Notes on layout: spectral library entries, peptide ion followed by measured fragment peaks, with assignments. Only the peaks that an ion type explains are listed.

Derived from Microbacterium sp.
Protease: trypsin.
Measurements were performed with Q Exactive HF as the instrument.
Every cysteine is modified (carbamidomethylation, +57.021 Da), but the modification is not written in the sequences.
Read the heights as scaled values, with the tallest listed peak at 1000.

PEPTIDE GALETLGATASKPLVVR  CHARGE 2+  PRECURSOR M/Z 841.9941
m/z: 1312.790; intensity: 280; id: y13
m/z: 1211.748; intensity: 337; id: y12
m/z: 1098.665; intensity: 1000; id: y11
m/z: 1081.636; intensity: 62; id: y11-NH3
m/z: 1080.646; intensity: 31; id: y11-H2O
m/z: 1041.642; intensity: 228; id: y10
m/z: 970.605; intensity: 479; id: y9
m/z: 869.557; intensity: 236; id: y8
m/z: 798.521; intensity: 244; id: y7
m/z: 711.488; intensity: 80; id: y6
m/z: 695.372; intensity: 32; id: b8-H2O
m/z: 585.324; intensity: 35; id: b6
m/z: 583.393; intensity: 203; id: y5
m/z: 567.313; intensity: 114; id: b6-H2O
m/z: 472.241; intensity: 120; id: b5
m/z: 454.229; intensity: 121; id: b5-H2O
m/z: 444.245; intensity: 28; id: a5
m/z: 371.192; intensity: 83; id: b4
m/z: 344.181; intensity: 79; id: internal-LET
m/z: 343.196; intensity: 56; id: a4
m/z: 326.171; intensity: 38; id: internal-LET-H2O
m/z: 274.187; intensity: 32; id: y2
m/z: 243.133; intensity: 103; id: internal-LE
m/z: 242.150; intensity: 175; id: b3
m/z: 230.113; intensity: 26; id: internal-GAT
m/z: 215.138; intensity: 22; id: internal-TL
m/z: 197.128; intensity: 68; id: internal-TL-H2O
m/z: 187.144; intensity: 20; id: internal-TL-CO
m/z: 175.119; intensity: 111; id: y1
Conf.: very strong

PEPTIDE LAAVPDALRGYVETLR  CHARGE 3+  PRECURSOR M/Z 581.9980
m/z: 1372.705; intensity: 20; id: y12-NH3
m/z: 837.446; intensity: 78; id: y7
m/z: 815.947; intensity: 17; id: y15^2
m/z: 780.428; intensity: 70; id: y6
m/z: 695.377; intensity: 107; id: y12^2
m/z: 617.358; intensity: 12; id: y5
m/z: 589.840; intensity: 41; id: y10^2 13C
m/z: 589.342; intensity: 38; id: y10^2
m/z: 518.297; intensity: 12; id: y4
m/z: 389.251; intensity: 100; id: y3
m/z: 288.202; intensity: 13; id: y2
m/z: 284.125; intensity: 53; id: internal-PDA
m/z: 271.177; intensity: 17; id: y2-NH3
m/z: 256.166; intensity: 604; id: b3
m/z: 213.088; intensity: 66; id: internal-PD
m/z: 197.129; intensity: 41; id: internal-VP
m/z: 185.129; intensity: 1000; id: b2
m/z: 175.119; intensity: 242; id: y1
m/z: 171.113; intensity: 40; id: internal-AV
m/z: 158.092; intensity: 24; id: y1-NH3
m/z: 157.134; intensity: 607; id: a2
m/z: 143.118; intensity: 227; id: internal-AV-CO
m/z: 143.081; intensity: 17; id: internal-AA
Conf.: very strong

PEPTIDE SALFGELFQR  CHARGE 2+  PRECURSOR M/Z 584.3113
m/z: 1009.550; intensity: 102; id: y8
m/z: 896.464; intensity: 625; id: y7
m/z: 749.396; intensity: 619; id: y6
m/z: 692.372; intensity: 42; id: y5
m/z: 563.330; intensity: 134; id: y4
m/z: 450.248; intensity: 48; id: y3
m/z: 303.176; intensity: 32; id: y2
m/z: 286.148; intensity: 35; id: y2-NH3
m/z: 272.161; intensity: 313; id: b3
m/z: 175.119; intensity: 130; id: y1
m/z: 159.077; intensity: 393; id: b2
m/z: 131.082; intensity: 150; id: a2
m/z: 120.081; intensity: 252; id: immonium F
m/z: 86.097; intensity: 1000; id: immonium L/I
Conf.: very strong